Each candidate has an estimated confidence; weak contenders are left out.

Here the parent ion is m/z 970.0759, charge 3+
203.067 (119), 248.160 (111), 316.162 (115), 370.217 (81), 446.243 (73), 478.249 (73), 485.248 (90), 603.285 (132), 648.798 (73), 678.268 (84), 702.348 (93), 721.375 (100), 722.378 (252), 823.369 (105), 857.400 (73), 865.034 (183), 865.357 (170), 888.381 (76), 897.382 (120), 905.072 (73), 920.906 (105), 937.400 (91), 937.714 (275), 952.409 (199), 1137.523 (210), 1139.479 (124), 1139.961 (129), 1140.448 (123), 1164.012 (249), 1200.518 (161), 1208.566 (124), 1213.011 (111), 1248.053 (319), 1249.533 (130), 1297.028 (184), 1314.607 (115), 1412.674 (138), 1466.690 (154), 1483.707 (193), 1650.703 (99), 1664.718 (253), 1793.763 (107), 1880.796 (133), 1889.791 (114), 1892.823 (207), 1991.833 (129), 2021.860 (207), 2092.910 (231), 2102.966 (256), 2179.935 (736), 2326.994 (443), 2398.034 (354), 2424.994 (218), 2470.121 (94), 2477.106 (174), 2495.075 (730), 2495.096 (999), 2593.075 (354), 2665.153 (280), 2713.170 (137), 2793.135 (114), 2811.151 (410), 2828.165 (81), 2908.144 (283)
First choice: SDLPAFSAEVEEES(ph)EAGKESEETETK, probability 0.98
Mods: phosphorylation on S14
Chemical formula: C117H183N28O56P
Theoretical neutral mass: 2907.2070 Da
Matched intensity: 52%
Cleavages seen: 10 of 25
Species: Homo sapiens
Precursor neutral mass: 2907.206 Da
Stretches of unproven order: S1-D2, P4-A5, S7-E15, G17-K18, S20-E22, T23-E24, T25-K26
Assignments: 203.07 b2; 248.16 y2; 478.25 y4; 823.37 y7; 865.03 y23^3; 897.38 y16-H3PO4^2; 937.40 precursor-H3PO4^3; 952.41 y8; 1137.52 y10; 1139.48 y20^2; 1164.01 y21-H3PO4^2; 1208.57 y11; 1213.01 y21^2; 1248.05 y23-H3PO4^2; 1297.03 y23^2; 1664.72 y15-H3PO4; 1793.76 y16-H3PO4; 1892.82 y17-H3PO4; 2021.86 y18-H3PO4; 2092.91 y19-H3PO4; 2179.94 y20-H3PO4; 2326.99 y21-H3PO4; 2398.03 y22-H3PO4; 2424.99 y21; 2495.10 y23-H3PO4; 2593.08 y23

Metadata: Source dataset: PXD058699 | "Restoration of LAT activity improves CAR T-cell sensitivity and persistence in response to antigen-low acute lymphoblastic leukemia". Organism: Homo sapiens. Cleavage enzyme: trypsin. Mass spectrometer used: Q Exactive HF-X. Note that fragments of known charge are reported as if singly charged.